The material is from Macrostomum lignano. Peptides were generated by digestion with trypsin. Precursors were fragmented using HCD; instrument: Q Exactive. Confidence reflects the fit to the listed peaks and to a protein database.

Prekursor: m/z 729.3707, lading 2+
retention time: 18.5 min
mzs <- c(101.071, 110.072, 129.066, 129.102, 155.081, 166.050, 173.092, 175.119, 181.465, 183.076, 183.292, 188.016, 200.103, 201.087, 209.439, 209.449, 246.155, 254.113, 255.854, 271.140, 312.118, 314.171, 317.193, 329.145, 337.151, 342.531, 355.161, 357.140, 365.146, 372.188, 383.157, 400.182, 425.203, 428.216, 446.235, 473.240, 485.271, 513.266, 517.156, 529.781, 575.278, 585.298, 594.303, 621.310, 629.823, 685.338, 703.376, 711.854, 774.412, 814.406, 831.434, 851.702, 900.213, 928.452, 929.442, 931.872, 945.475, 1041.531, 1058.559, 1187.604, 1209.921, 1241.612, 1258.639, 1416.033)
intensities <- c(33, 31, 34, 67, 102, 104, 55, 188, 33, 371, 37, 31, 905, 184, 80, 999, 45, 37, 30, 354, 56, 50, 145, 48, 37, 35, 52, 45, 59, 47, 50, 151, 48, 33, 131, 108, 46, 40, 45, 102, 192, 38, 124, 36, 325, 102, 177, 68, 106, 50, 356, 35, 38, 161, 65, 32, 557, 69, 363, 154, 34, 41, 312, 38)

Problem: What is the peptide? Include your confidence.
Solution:
  AQAELNGAKEEAAR, 99%

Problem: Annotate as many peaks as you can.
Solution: immonium Q = 101.071; int. GA = 129.066; int. AE-28 = 173.092; y1 = 175.119; b2-17 = 183.076; b2 = 200.103; int. AE = 201.087; y2 = 246.155; b3-17 = 254.113; b3 = 271.140; int. AEL = 314.171; y3 = 317.193; int. QAE = 329.145; a4 = 372.188; b4-17 = 383.157; b4 = 400.182; int. AELN = 428.216; y4 = 446.235; y9^2+ = 473.240; a5 = 485.271; b5 = 513.266; y10^2+ = 529.781; y5 = 575.278; y11-18^2+ = 585.298; y11^2+ = 594.303; y12-17^2+ = 621.310; y12^2+ = 629.823; y13-17^2+ = 685.338; y6 = 703.376; y7 = 774.412; y8-17 = 814.406; y8 = 831.434; y9-17 = 928.452; y9 = 945.475; y10-17 = 1041.531; y10 = 1058.559; y11 = 1187.604; y12-17 = 1241.612; y12 = 1258.639